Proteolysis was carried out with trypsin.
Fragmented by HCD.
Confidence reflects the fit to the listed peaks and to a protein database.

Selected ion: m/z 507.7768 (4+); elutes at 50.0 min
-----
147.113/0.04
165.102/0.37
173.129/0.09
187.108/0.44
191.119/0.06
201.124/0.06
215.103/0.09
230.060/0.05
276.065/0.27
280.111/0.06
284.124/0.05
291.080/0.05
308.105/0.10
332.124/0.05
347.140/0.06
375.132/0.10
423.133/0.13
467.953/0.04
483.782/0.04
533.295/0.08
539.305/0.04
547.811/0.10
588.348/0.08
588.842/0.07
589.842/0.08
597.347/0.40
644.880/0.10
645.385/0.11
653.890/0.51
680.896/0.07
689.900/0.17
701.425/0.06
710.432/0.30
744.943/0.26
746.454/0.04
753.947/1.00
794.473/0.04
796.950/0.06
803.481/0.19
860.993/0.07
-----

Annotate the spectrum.
147.11 is y1 +K | 483.78 is y8^2+ | 547.81 is y9^2+ +Q | 597.35 is y10^2+ +V | 653.89 is y11^2+ +L | 710.43 is y12^2+ +L | 753.95 is y13^2+ +S | 803.48 is y14^2+ +V | 860.99 is y15^2+ +D | 308.11 is b2 +FC[Carbamidomethyl] | 423.13 is b3 +D | 539.31 is y9-NH3^2+ | 588.35 is y10-H2O^2+ | 644.88 is y11-H2O^2+ | 701.43 is y12-H2O^2+ | 744.94 is y13-H2O^2+ | 794.47 is y14-H2O^2+ | 280.11 is a2 | 173.13 is internal SL-CO | 187.11 is internal VS | 201.12 is internal SL | 215.10 is internal DV | 276.07 is internal C[Carbamidomethyl]D | 375.13 is internal C[Carbamidomethyl]DV | 645.39 is y11-H2O^2+ isotope

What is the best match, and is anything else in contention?
  FC[Carbamidomethyl]DVSLLVQGRELRAHK - confident

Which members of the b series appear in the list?
b2 and b3.

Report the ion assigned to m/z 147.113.
The annotation at m/z 147.113 is y1, which stands for the last residue (K), charge 1+.